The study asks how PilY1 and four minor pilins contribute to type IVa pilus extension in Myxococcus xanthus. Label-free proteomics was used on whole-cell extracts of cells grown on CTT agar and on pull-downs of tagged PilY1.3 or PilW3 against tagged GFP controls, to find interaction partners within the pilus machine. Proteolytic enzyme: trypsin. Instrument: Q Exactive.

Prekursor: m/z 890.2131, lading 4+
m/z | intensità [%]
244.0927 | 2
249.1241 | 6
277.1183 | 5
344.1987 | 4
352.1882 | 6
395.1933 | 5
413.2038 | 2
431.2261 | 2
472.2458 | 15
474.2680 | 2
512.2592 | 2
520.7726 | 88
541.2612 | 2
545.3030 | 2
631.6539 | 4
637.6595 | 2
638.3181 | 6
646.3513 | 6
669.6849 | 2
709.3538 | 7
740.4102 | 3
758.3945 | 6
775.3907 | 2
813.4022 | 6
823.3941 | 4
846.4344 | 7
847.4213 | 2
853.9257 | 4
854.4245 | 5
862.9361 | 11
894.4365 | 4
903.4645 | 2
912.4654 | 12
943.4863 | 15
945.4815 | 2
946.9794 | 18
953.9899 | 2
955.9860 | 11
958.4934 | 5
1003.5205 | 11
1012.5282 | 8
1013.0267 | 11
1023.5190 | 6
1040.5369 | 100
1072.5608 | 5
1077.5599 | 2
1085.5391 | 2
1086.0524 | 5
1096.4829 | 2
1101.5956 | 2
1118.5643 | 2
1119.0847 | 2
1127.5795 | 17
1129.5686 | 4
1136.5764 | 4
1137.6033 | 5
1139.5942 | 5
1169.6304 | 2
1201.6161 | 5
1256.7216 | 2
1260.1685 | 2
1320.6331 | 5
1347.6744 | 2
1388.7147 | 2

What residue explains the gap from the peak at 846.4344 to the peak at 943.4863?
The step is 97.0519; proline (P) has residue mass 97.0528 and matches it.

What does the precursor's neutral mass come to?
The m/z less the proton mass (1.00728), all multiplied by 4, is 3556.823 Da.

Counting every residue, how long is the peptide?
33 residues long.

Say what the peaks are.
474.2680 y5+, 545.3030 y6+, 646.3513 y7+, 775.3907 y8+, 846.4344 y9+, 943.4863 y10+, 1040.5369 y11+, 520.7726 y11++, 1139.5942 y12+, 472.2458 b4+, 1085.5391 b9+, 813.4022 b14++, 862.9361 b15++, 912.4654 b16++, 955.9860 b17++, 637.6595 b17+++, 1012.5282 b18++, 1086.0524 b19++, 1136.5764 b20++, 1023.5190 y11-NH3+, 512.2592 y11-NH3++, 853.9257 b15-H2O++, 854.4245 b15-NH3++, 903.4645 b16-H2O++, 946.9794 b17-H2O++, 1003.5205 b18-H2O++, 1077.5599 b19-NH3++, 1127.5795 b20-H2O++, 1201.6161 b21-NH3++, 244.0927 int. DQ, 249.1241 int. FT, 344.1987 int. FVP, 395.1933 int. PPAE, 413.2038 int. PSID, 541.2612 int. PSIDQ, 1013.0267 b18++ iso1

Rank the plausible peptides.
ELTQNAHKYPSIDQVVSIFTFVPPAETAAANAK
Confidence: secure

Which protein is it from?
Membrane protein (MXAN_6520, Q1CY80), residues 550 to 582.

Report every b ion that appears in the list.
b4, b9, b14, b15, b16, b17, b18, b19 and b20.

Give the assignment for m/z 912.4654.
The ion b16++ gives the peak at m/z 912.4654; it corresponds to the first 16 residues (ELTQNAHKYPSIDQVV), charge 2+.